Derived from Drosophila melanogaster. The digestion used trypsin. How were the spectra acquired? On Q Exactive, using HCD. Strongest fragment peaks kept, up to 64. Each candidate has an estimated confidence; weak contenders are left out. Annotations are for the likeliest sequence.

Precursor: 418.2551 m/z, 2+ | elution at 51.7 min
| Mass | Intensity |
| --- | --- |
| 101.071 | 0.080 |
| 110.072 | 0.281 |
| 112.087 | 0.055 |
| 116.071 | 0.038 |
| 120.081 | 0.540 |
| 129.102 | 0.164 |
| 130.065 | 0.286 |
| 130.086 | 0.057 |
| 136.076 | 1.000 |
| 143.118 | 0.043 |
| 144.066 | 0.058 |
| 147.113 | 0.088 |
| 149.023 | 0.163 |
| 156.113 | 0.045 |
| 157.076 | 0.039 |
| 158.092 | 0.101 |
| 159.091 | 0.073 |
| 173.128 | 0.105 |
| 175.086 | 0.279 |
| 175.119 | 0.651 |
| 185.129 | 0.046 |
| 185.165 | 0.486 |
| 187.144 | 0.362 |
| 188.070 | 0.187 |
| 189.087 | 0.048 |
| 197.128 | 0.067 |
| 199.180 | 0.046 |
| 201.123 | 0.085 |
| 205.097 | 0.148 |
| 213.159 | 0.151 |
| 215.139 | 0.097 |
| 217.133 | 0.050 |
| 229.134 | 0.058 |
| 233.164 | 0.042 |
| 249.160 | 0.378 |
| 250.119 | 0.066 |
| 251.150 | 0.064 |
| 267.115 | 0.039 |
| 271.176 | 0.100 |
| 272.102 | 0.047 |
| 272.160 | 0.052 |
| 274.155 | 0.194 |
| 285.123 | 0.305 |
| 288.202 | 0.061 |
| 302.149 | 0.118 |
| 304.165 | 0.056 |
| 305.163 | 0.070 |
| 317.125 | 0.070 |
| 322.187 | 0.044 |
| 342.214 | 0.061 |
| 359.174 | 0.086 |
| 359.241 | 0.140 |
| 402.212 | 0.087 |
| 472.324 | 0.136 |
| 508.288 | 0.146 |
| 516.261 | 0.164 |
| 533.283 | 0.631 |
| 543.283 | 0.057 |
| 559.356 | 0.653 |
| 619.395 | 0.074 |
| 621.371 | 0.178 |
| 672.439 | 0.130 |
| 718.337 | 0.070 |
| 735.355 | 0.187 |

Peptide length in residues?
The peptide has 7 residues.

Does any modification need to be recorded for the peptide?
No modifications to list.

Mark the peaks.
| m/z | ion |
|---|---|
| 112.087 | imm. R-NH3 |
| 136.076 | imm. Y |
| 158.092 | y1-NH3 |
| 175.119 | y1 |
| 249.160 | a2 |
| 271.176 | y2-NH3 |
| 272.160 | SLA internal |
| 288.202 | y2 |
| 342.214 | y3-NH3 |
| 359.241 | y3 |
| 472.324 | y4 |
| 559.356 | y5 |
| 672.439 | y6 |

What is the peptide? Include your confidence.
  YLSLALR, 90%

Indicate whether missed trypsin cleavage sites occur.
Zero missed sites.

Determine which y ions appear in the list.
y1, y2, y3, y4, y5 and y6.

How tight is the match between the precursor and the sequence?
Using the theoretical m/z of 418.2554, one obtains an error of -0.8 ppm.